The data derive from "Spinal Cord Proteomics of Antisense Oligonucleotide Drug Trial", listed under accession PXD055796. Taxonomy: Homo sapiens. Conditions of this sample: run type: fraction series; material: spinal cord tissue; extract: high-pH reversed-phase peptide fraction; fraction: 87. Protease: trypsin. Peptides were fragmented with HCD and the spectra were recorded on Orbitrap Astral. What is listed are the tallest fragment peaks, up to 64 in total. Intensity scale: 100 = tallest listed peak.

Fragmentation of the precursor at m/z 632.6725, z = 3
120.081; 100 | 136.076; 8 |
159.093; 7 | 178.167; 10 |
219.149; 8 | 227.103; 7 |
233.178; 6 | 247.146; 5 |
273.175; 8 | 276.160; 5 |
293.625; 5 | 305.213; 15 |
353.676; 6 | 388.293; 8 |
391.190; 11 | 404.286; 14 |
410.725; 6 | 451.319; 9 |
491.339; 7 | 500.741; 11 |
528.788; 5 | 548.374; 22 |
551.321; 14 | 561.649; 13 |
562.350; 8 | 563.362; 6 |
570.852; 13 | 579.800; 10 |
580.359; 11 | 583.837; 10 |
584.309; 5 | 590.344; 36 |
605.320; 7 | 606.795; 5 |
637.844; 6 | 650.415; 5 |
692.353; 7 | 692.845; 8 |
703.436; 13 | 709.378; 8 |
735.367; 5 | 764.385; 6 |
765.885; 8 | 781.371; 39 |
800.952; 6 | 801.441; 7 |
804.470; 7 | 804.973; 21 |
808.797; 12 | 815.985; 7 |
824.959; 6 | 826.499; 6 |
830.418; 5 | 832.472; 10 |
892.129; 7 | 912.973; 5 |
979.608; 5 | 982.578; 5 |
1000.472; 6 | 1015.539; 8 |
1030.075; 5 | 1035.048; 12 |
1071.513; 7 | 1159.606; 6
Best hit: (tmtpro)-VM(ox)DDFAAFVEK(tmtpro) 99%
Chemical formula: C74[13C]14H136N14[15N]4O25S; Calculated mass: 1894.9996 Da; Precursor mass error: -2.1 ppm; Bond coverage: 6 of 10; Species: Homo sapiens; Precursor neutral mass: 1894.996 Da
Peak labels:
120.081 imm(F)
305.213 whole tag
404.286 b1+
451.319 y1+
551.321 b2+
562.350 y2-H2O+
580.359 y2+
781.371 b4+
826.499 y4+